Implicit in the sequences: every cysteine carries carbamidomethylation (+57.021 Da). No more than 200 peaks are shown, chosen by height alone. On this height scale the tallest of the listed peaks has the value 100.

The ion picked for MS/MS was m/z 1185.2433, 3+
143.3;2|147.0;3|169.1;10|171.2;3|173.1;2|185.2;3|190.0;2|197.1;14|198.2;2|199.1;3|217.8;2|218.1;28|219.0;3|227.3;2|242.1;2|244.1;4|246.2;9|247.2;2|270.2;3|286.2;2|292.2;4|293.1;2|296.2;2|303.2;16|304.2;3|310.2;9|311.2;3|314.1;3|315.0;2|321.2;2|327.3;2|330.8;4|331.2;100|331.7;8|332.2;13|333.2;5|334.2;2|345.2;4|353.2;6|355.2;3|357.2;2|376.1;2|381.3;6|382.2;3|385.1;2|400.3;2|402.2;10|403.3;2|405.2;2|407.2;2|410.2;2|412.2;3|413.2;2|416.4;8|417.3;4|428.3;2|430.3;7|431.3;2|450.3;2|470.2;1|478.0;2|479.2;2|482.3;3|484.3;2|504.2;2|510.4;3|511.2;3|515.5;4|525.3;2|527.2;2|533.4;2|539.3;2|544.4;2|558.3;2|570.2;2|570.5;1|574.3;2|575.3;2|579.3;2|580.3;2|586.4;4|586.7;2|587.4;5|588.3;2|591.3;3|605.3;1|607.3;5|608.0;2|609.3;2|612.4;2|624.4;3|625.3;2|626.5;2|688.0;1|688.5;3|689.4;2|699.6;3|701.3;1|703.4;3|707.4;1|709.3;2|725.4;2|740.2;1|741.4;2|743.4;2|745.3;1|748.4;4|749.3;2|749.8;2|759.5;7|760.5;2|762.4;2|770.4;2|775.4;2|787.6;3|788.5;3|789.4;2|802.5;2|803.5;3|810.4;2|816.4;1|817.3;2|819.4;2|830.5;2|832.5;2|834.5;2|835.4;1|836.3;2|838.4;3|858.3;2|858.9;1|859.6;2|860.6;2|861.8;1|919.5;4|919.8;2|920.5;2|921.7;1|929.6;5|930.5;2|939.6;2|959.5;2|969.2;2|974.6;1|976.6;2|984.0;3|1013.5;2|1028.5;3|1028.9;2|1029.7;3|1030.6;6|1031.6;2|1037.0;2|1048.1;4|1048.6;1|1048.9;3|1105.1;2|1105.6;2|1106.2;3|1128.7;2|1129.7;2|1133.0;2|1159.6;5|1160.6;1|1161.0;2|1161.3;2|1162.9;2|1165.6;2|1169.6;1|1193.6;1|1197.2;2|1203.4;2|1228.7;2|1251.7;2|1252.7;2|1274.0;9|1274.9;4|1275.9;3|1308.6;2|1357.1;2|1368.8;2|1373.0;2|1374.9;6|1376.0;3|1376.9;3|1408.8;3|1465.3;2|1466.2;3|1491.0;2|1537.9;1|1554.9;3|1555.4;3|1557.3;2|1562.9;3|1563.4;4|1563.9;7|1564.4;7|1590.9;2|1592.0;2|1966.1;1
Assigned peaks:
* 246.2 = y2
* 345.2 = y3
* 416.4 = y4
* 515.5 = y5
* 586.4 = y6
* 699.6 = y7
* 919.8 = y9
* 1274.0 = y12
* 1374.9 = y13
* 1048.1 = y20++
* 1105.1 = y21++
* 1562.9 = y29++
* 218.1 = b2
* 331.2 = b3
* 430.3 = b4
* 303.2 = a3
* 402.2 = a4
* 431.3 = b4 M+1
* 1274.9 = y12 M+1
* 1376.0 = y13 M+1
Plausible peptides:
1. CGLVPVLAENYENEGTGCTDTPEKGYLAVAVVK - confident, 98%
Calculated monoisotopic mass: 3552.7116 Da
Cleavages seen: 14 of 32
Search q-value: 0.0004
Observed mass: 3552.708 Da
Order not shown by the fragments: C1-G2, P5-E12, E14-D20, P22-K24, G25-Y26, V32-K33

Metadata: Proteolysis: trypsin. How were the ions fragmented? By HCD. Low-resolution MS/MS; allow 0.5 m/z on fragment masses.